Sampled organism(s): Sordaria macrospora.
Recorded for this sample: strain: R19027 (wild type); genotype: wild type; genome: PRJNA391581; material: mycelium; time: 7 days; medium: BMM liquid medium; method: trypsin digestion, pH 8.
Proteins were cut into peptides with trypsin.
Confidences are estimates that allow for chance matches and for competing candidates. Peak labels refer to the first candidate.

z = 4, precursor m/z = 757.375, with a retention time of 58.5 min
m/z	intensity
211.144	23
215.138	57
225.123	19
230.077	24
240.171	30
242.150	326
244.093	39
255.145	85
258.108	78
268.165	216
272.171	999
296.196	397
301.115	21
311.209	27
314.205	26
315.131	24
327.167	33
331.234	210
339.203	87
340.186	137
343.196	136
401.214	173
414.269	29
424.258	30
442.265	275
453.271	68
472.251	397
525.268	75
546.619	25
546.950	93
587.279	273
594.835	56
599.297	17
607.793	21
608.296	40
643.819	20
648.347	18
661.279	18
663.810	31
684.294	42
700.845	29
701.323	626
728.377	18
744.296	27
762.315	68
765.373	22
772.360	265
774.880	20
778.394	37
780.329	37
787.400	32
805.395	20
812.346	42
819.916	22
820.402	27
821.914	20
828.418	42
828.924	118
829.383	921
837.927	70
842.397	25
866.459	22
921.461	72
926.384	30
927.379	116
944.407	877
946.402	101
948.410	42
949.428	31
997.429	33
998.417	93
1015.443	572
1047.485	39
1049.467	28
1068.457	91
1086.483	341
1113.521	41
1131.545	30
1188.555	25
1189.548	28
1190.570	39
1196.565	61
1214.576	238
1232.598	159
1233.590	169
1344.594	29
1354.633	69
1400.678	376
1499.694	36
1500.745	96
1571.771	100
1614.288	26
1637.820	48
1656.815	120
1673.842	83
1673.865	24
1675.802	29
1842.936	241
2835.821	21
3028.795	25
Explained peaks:
ion	m/z
y2 +PR	272.171
y3 +E	401.214
y4 +A	472.251
y5 +D	587.279
y6 +N	701.323
y7 +A	772.360
y8 +G	829.383
y9 +D	944.407
y10 +A	1015.443
y11 +A	1086.483
b3 +VTL	314.205
b4 +Q	442.265
b15	1673.842
y2-NH3	255.145
y6-NH3	684.294
y8-NH3	812.346
y9-H2O	926.384
y9-NH3	927.379
y10-H2O	997.429
y10-NH3	998.417
y11-H2O	1068.457
b3-H2O	296.196
b4-H2O	424.258
b14-NH3^2	778.394
b15-NH3	1656.815
b15-H2O^2	828.418
b15-NH3^2	828.924
a4	414.269
int. PL	211.144
int. TL	215.138
int. DN	230.077
int. LQ	242.150
int. ADG	244.093
int. AAD	258.108
int. PAV	268.165
int. AND	301.115
int. AADG	315.131
int. LQP	339.203
int. PLE	340.186
int. TLQ	343.196
int. PLEI	453.271
int. PAVAAD	525.268
Possible sequences: {"VTLQPLEIPHDNNTTPAVAADGANDAEPR": 0.99}
Formula: C128H204N38O47 | Share of listed intensity explained: 72% | Cleavages seen: 13 of 28 | Species: Sordaria macrospora